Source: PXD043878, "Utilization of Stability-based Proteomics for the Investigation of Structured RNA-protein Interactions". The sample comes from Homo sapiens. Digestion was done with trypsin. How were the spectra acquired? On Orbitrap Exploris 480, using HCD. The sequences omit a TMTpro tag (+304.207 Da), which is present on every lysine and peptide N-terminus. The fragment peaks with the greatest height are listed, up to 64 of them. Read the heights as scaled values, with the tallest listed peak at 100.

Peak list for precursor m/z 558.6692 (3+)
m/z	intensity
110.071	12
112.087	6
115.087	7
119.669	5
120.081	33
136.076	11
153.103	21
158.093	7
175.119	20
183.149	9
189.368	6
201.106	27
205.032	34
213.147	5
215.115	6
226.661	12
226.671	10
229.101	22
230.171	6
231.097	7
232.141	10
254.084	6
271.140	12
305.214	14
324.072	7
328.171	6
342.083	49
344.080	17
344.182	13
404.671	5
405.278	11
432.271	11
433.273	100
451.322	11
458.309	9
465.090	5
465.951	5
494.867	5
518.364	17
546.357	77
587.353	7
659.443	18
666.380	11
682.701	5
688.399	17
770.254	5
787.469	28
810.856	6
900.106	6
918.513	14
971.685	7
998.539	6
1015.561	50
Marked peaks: Imm-R-NH3 = 112.087; y1-NH3 = 158.093; y1 = 175.119; internal PM-CO = 201.106; y2-NH3 = 215.115; internal PM = 229.101; internal TE = 231.097; y2 = 232.141; intact tag = 305.214; internal PMV = 328.171; internal TEL = 344.182; a1 = 405.278; b1 = 433.273; y4 = 458.309; a2 = 518.364; b2 = 546.357; y5 = 587.353; b3 = 659.443; y6 = 688.399; y7 = 787.469; y8 = 918.513; y9-NH3 = 998.539; y9 = 1015.561
Peptide matches: {"QIIPMVTELIGR": 0.99}
Elemental formula: C69[13C]7H133N17[15N]2O20S
Monoisotopic mass: 1672.9871 Da
Precursor mass error: -0.8 ppm
Measured neutral mass: 1672.986 Da
Residues whose order the peaks leave open: none